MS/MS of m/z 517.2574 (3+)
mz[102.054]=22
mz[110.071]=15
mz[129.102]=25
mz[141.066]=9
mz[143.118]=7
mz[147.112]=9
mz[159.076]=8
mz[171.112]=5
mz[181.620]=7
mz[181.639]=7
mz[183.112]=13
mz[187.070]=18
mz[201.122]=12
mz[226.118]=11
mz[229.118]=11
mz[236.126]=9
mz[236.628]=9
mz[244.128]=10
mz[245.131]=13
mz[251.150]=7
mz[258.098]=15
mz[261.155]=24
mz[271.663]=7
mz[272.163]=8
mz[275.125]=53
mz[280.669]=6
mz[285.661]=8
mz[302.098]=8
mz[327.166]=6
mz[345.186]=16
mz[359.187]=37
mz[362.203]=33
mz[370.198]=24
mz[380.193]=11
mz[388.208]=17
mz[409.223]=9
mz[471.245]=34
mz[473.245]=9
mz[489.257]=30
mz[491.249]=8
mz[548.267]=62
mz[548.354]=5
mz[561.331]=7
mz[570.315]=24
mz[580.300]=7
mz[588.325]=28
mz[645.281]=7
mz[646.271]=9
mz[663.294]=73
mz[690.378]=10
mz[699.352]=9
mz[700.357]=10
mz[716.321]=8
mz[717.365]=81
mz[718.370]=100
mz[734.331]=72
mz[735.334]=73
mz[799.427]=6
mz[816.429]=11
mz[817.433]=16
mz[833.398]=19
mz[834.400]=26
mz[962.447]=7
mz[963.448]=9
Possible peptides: {"HHLTVEVADGETNK": "almost certain, 99%"}
PTMs: none | Chemical formula: C65H104N20O24 | Monoisotopic mass: 1548.7532 Da | Matched intensity: 68% | Backbone bonds with an ion: 12 of 13 | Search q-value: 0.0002 | Precursor neutral mass: 1548.750 Da | Peptide ends: one end was not made by the enzyme | Residues the ladder does not order: none
Interpreted peaks:
102.054 immonium E
110.071 immonium H
129.102 y1-H2O
143.118 VA-CO internal
147.112 y1
159.076 AD-CO internal
171.112 VA internal
183.112 TV-H2O internal
187.070 AD internal
201.122 TV internal
229.118 VE internal
236.126 b4-H2O++
244.128 y2-NH3
245.131 b4++
251.150 HL internal
261.155 y2
275.125 b2
285.661 b5-H2O++
302.098 DGE internal
359.187 b6++
362.203 y3
370.198 b3-H2O
388.208 b3
471.245 b4-H2O
489.257 b4
491.249 y4
548.267 y5
570.315 b5-H2O
588.325 b5
645.281 y6-H2O
646.271 y6-NH3
663.294 y6
699.352 b6-H2O
716.321 y7-H2O
717.365 b6
734.331 y7
816.429 b7
833.398 y8
962.447 y9

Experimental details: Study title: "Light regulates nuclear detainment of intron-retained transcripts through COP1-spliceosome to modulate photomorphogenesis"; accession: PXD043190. The sample is from Arabidopsis thaliana. Experimental condition: genotype: DCS2 overexpression (YFP tag); treatment: immunoprecipitation bait DCS2 (YFP tag). The enzyme used for digestion was trypsin. Which instrument and fragmentation? Orbitrap Fusion and HCD.